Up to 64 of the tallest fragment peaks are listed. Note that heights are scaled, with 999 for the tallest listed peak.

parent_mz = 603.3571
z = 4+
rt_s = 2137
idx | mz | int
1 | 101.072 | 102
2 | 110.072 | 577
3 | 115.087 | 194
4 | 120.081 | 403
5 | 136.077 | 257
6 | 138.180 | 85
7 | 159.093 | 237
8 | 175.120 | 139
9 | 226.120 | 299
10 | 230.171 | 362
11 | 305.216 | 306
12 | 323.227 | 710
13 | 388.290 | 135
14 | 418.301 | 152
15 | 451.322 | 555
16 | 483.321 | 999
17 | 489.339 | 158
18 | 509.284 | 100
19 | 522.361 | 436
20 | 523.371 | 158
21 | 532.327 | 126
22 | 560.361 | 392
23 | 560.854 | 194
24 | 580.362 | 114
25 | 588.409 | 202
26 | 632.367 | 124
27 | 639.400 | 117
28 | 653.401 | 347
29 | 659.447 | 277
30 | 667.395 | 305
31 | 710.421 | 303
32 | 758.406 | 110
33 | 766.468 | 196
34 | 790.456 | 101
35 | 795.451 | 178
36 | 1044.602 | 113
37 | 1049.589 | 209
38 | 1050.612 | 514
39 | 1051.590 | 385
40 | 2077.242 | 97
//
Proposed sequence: [TMTpro]-K[TMTpro]LDPGWNPQVSEK[TMTpro] 0.99
Molecular formula: C91[13C]21H179N21[15N]6O30; Matched intensity: 36%; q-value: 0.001; Neutral mass: 2409.399 Da
Matched peaks: y1 at 451.322 | y2 at 580.362 | y3 at 667.395 | y4 at 766.468 | b3^2 at 483.321 | b5^2 at 560.361 | b6^2 at 653.401 | b7^2 at 710.421 | imm. Q at 101.072 | imm. W at 159.093 | tag ion at 305.216

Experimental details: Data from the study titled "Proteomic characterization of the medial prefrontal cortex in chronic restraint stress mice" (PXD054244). Organism of origin: Mus musculus. Recorded for this sample: material: medial prefrontal cortex. Digestion protease: trypsin. The data come from Orbitrap Fusion Lumos.